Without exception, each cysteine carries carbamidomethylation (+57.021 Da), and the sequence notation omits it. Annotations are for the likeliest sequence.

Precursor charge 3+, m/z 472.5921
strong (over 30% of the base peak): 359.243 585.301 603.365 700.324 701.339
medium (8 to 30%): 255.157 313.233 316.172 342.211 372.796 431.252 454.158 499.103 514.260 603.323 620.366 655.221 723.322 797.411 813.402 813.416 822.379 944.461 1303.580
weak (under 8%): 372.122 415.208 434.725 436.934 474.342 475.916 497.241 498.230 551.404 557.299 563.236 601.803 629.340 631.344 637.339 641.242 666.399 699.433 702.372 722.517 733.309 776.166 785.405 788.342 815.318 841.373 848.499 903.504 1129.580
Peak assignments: 316.172 (int(MIA)); 342.211 (y3-NH3); 359.243 (y3); 497.241 (b4-NH3); 514.260 (b4); 585.301 (b5); 603.365 (y5); 699.433 (y6-NH3); 700.324 (b6); 813.416 (b7); 944.461 (b8)
Possible sequences:
  RLDEADIMIALR (prob. 0.99)
PTMs: none | Elemental formula: C60H106N18O19S | Monoisotopic mass: 1414.7602 Da | Precursor error: -4.1 ppm | Bond coverage: 6 of 11 | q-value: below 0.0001 | Organism: Caulobacter vibrioides | Neutral mass: 1414.754 Da

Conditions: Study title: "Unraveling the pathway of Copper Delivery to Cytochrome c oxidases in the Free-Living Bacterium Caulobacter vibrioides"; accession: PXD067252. The sample was prepared from Caulobacter vibrioides NA1000. Recorded for this sample: strain: NA1000; material: whole cells. Proteolysis was carried out with trypsin. MS instrument: timsTOF Pro.